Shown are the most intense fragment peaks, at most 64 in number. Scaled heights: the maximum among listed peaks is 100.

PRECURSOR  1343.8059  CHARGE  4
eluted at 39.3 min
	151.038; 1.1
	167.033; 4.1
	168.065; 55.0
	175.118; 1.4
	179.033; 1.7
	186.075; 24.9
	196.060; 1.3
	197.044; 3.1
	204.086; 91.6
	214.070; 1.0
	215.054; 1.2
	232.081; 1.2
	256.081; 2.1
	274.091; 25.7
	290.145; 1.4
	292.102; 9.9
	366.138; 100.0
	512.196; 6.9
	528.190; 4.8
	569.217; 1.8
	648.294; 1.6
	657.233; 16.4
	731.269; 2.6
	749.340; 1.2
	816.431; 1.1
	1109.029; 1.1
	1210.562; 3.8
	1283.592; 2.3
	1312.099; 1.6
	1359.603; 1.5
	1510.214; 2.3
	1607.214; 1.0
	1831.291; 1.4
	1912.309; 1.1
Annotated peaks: none made
Proposed peptide: unassigned

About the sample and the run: Proteins were proteolysed with trypsin. Fragmentation used: HCD.